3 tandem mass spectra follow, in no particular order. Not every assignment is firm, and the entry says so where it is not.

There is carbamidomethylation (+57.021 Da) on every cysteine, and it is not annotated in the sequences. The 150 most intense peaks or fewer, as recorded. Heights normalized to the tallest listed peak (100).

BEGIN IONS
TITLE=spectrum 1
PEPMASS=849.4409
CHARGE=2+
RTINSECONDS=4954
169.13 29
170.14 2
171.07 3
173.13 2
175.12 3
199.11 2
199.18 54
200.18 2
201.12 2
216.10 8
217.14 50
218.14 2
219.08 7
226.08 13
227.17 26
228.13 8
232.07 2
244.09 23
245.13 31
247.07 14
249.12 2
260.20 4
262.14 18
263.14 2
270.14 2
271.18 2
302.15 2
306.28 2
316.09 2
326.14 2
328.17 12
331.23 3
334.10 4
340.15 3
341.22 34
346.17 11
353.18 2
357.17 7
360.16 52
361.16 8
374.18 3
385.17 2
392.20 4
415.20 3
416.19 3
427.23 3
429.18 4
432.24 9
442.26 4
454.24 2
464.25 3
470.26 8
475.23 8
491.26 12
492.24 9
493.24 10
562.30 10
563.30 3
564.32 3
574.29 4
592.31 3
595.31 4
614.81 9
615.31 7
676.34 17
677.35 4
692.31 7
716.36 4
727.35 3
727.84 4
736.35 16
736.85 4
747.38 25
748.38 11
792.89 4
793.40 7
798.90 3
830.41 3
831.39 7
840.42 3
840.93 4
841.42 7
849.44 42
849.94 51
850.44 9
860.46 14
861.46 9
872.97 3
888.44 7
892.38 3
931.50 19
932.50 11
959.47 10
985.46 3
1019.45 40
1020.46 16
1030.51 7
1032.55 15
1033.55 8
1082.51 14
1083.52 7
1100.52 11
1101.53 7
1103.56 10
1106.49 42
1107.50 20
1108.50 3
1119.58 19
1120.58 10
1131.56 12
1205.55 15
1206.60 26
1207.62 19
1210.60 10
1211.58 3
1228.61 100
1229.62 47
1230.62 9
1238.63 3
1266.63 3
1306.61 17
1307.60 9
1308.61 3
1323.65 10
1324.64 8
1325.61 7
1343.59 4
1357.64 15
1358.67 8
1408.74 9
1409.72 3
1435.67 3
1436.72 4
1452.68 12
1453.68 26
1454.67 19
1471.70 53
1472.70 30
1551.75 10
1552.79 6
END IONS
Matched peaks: none
Likeliest peptide: unassigned

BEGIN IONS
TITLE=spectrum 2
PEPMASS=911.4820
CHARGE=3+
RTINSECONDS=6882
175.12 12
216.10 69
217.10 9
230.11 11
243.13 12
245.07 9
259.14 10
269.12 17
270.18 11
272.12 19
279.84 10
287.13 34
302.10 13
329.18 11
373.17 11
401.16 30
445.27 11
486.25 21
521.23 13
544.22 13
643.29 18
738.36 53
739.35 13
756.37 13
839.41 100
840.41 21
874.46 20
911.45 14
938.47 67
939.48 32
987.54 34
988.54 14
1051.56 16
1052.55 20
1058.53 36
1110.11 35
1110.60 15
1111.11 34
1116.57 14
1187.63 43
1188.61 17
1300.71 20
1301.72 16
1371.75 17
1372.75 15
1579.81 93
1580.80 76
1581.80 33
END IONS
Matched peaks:
175.12,y1 +R
738.36,y6
839.41,y7 +T
938.47,y8 +V
1110.11,y20 2+
272.12,b3 +VGD
401.16,b4 +E
643.29,b6 +IE
756.37,b7 +I
270.18,internal IVG
302.10,internal GDE
840.41,y7 isotope
939.48,y8 isotope
Likeliest peptide: VGDEIEIVGLRPTQSTVVTGVEMFR
Estimated confidence: 0.90
Modifications: none | Backbone bonds with an ion: 9 of 24 | From protein: Elongation factor Tu (tufB, A0A0K2G9S8) | Protein positions: 246-270

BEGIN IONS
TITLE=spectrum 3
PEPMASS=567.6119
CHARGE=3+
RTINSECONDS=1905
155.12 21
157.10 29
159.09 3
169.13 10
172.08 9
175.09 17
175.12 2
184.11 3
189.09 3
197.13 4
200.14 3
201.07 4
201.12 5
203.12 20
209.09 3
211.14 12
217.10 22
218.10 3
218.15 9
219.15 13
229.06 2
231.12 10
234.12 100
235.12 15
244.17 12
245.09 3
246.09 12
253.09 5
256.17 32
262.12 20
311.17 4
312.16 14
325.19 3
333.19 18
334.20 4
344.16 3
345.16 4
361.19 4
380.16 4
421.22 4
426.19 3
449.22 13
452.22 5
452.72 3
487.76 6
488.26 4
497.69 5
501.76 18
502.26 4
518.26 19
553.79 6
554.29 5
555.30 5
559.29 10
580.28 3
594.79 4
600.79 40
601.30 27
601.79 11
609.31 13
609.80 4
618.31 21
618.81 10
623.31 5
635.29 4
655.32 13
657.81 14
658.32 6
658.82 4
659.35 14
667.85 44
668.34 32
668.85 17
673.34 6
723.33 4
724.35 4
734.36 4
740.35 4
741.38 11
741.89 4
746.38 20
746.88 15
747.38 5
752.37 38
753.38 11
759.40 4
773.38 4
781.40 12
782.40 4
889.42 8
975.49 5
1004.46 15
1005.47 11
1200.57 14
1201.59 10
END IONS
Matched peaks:
218.15,y2 +GK(+14.02)
518.26,y6
655.32,y7 +H
752.37,y8 +P
1004.46,y10 +DH
1200.57,y12 +PV
600.79,y12 2+
657.81,y13 2+ +N
723.33,y14 2+ +M
157.10,b2 +GV
256.17,b3 +V
200.14,y2-H2O
201.12,y2-NH3
734.36,y8-H2O
311.17,internal NPV
312.16,internal PVD
345.16,internal VMN
449.22,internal PVDH
601.30,y12 2+ isotope
601.79,y12 2+ 2nd isotope
658.32,y13 2+ isotope
658.82,y13 2+ 2nd isotope
753.38,y8 isotope
1005.47,y10 isotope
Likeliest peptide: GVVMNPVDHPHGGGEGK(+14.02)
Estimated confidence: 0.55
Alternative assignments: GVVMNPVDHPHGGGE(+14.02)GK (confidence 0.10)

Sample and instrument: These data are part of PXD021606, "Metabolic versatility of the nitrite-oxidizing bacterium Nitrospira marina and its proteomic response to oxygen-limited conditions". This sample is of Nitrospira marina Nb-295 origin. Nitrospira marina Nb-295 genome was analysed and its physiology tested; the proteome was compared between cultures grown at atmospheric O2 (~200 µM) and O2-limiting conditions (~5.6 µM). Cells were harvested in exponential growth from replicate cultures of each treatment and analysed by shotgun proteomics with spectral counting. Enzyme used for proteolysis: trypsin. Instrument for these spectra: Q Exactive.